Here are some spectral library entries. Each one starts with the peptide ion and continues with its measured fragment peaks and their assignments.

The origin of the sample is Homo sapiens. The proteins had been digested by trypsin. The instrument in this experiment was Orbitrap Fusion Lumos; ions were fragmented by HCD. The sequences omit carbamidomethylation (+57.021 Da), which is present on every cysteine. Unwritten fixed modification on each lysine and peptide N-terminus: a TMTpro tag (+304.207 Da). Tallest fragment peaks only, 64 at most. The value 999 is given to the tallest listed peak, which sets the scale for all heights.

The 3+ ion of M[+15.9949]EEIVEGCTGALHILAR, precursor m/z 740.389
110.071	77	Imm-H
169.060	41	?
175.119	105	y1
178.408	999	?
229.118	59	internal VE
241.081	39	internal EE-H2O
246.155	73	y2
251.149	38	internal LH
259.092	41	internal EE
286.139	35	internal VEG
291.150	39	?
305.194	156	y5++
314.666	38	?
319.106	31	internal GCT
323.672	51	?
341.673	48	?
346.666	53	?
355.671	164	?
359.239	209	y3
361.737	47	y6++
398.215	50	?
412.213	68	?
425.766	62	y8++
452.250	152	b1
461.747	41	?
472.323	239	y4
476.290	82	y9++
492.292	32	?
501.794	34	?
526.269	42	?
581.292	249	b2
584.816	109	y11++
592.356	33	y5-NH3
609.382	320	y5
640.332	32	y12-H2O++
646.336	241	b3-CH4SO
649.336	41	y12++
682.339	38	a3
709.332	55	?
710.334	800	b3
722.466	210	y6
731.426	36	?
759.420	249	b4-CH4SO
793.503	105	y7
795.424	102	a4
805.407	40	b4-H2O
822.418	36	?
823.418	820	b4
826.350	33	?
850.524	461	y8
858.488	173	b5-CH4SO
922.487	319	b5
951.572	437	y9
987.531	77	b6-CH4SO
1044.552	74	b7-CH4SO
1051.529	129	b6
1108.549	90	b7
1111.602	177	y10
1168.624	649	y11
1188.647	32	?
1279.655	69	y12-H2O
1297.666	527	y12
1396.735	173	y13
1821.513	40	?
Confidence in the match: 99%

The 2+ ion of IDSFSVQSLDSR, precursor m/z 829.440
158.092	35	y1-NH3
175.119	100	y1
178.399	26	?
178.403	191	?
178.410	572	?
230.170	64	?
233.180	34	?
245.124	38	y2-NH3
262.151	999	y2
305.214	71	tag ion
360.151	22	y3-NH3
377.178	47	y3
390.304	76	a1
418.299	129	b1
468.763	25	?
490.262	23	y4
533.326	182	b2
577.294	41	y5
620.357	49	b3
705.353	29	y6
767.426	49	b4
804.422	29	y7
814.936	27	?
820.936	106	?
821.427	24	?
836.447	39	b5-H2O
837.451	47	?
849.404	31	?
854.458	87	b5
891.452	38	y8
892.456	43	y8 M+1
935.515	39	b6-H2O
936.518	40	b6-H2O M+1
953.526	58	b6
954.529	69	b6 M+1
1039.523	39	?
1081.584	39	b7
1082.587	75	?
1108.544	26	?
1125.553	191	y10
1126.555	469	?
1151.609	28	?
1164.115	27	?
1166.120	35	?
1169.619	35	?
1223.575	22	?
1236.592	26	?
1240.586	60	y11
1241.585	257	?
1354.666	68	?
1396.726	33	b10
1397.731	183	?
1426.701	54	?
1429.713	71	?
1479.720	39	?
1480.715	107	?
1483.725	55	?
1485.734	53	?
1496.741	125	?
1497.738	486	?
1501.749	296	?
1502.752	320	?
1503.755	404	?
1532.751	23	?
Confidence in the match: 99%